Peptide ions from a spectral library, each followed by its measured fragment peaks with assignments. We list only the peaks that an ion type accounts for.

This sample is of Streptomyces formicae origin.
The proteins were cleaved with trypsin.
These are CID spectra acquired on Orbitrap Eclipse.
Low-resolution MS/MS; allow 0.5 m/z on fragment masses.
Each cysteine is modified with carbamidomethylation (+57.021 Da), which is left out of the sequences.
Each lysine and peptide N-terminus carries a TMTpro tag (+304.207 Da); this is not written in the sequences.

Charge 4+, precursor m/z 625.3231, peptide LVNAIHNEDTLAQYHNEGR
1. 232.14 <12> [y2]
2. 306.66 <10> [y5²⁺]
3. 388.19 <10> [y6²⁺]
4. 475.23 <24> [y4]
5. 476.81 <25> [b6²⁺]
6. 517.41 <10> [b2]
7. 533.83 <13> [b7²⁺]
8. 562.07 <100> [y14³⁺]
9. 594.77 <18> [y10²⁺]
10. 612.31 <39> [y5]
11. 631.45 <17> [b3]
12. 655.86 <24> [b9²⁺]
13. 702.50 <38> [b4]
14. 706.44 <21> [b10²⁺]
15. 716.84 <15> [y12²⁺]
16. 756.66 <36> [b17³⁺]
17. 762.97 <27> [b11²⁺]
18. 773.81 <53> [y13²⁺]
19. 775.39 <33> [y6]
20. 798.40 <16> [b12²⁺]
21. 815.58 <61> [b5]
22. 816.58 <11> [b5 iso1]
23. 842.37 <64> [y14²⁺]
24. 862.50 <25> [b13²⁺]
25. 903.48 <13> [y7]
26. 944.03 <10> [b14²⁺]
ID confidence: almost certain

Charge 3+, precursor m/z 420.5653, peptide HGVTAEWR
1. 221.61 <35> [b1²⁺]
2. 250.16 <48> [b2²⁺]
3. 299.68 <73> [b3²⁺]
4. 331.65 <13> [y5²⁺]
5. 341.15 <24> [b4-H2O²⁺]
6. 350.21 <33> [b4²⁺]
7. 361.19 <45> [y2]
8. 385.70 <68> [b5²⁺]
9. 442.25 <27> [b1]
10. 450.29 <47> [b6²⁺]
11. 490.22 <16> [y3]
12. 499.26 <28> [b2]
13. 561.32 <36> [y4]
14. 598.39 <14> [b3]
15. 662.37 <100> [y5]
16. 663.33 <27> [y5 iso1]
ID confidence: almost certain

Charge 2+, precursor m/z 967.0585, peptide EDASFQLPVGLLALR
1. 406.28 <7> [a1]
2. 434.21 <6> [b1]
3. 549.30 <27> [b2]
4. 620.35 <8> [b3]
5. 707.39 <7> [b4]
6. 837.44 <8> [b5-NH3]
7. 838.57 <100> [y8]
8. 839.63 <10> [y8 iso1]
9. 854.37 <6> [b5]
10. 951.69 <14> [y9]
11. 958.07 <7> [precursor-H2O²⁺]
12. 982.52 <24> [b6]
13. 1079.75 <13> [y10]
14. 1095.58 <46> [b7]
15. 1096.48 <6> [b7 iso1]
16. 1226.77 <11> [y11]
17. 1291.70 <6> [b9]
18. 1313.82 <15> [y12]
19. 1384.86 <65> [y13]
20. 1385.85 <13> [y13 iso1]
21. 1499.87 <18> [y14]
22. 1574.91 <5> [b12]
23. 1759.02 <7> [b14]
ID confidence: almost certain